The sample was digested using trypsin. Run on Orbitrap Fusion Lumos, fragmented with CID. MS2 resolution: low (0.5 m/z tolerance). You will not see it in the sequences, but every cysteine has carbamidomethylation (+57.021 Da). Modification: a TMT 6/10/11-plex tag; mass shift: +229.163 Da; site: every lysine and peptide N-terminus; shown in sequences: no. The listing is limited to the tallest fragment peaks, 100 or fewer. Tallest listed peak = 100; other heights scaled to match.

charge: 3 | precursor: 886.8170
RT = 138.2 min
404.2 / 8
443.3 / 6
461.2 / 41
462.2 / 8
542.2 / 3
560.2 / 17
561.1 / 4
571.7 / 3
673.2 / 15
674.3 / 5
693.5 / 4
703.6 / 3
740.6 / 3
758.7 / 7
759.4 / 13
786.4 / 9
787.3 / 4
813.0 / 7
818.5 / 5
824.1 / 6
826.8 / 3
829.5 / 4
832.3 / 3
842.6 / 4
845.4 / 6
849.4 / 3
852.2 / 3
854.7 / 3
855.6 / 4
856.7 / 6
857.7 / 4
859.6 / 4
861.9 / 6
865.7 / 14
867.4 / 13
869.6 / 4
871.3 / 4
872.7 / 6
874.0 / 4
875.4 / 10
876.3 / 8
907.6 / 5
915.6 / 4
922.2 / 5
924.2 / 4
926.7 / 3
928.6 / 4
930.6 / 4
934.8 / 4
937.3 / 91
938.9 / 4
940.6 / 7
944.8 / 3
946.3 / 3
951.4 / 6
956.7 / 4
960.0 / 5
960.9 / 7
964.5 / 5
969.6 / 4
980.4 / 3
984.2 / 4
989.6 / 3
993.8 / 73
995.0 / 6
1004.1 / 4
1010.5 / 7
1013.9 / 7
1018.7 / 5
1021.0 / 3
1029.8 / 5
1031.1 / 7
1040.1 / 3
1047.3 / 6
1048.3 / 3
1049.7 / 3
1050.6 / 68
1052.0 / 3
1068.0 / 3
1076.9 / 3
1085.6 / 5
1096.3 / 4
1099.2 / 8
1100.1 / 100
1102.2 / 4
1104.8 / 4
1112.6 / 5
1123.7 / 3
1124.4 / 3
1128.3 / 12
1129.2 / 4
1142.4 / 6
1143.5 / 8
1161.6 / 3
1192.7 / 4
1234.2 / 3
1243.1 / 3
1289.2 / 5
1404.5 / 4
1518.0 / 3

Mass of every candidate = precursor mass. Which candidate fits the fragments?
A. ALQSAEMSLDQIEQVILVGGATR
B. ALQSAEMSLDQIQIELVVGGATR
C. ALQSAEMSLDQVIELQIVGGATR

Option A: ALQSAEMSLDQIEQVILVGGATR. The matched b and y ions number 15 for A, 11 for B and 10 for C.

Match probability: 99%
Fragment annotation: y4 at 404.2, y5 at 461.2, y5+i at 462.2, y6 at 560.2, y6+i at 561.1, y7 at 673.2, y7+i at 674.3, b12^2 at 759.4, y8 at 786.4, y8+i at 787.3, b6 at 829.5, y9-H2O at 867.4, b15^2 at 937.3, b16^2 at 993.8, b19^2 at 1128.3, b9-NH3 at 1143.5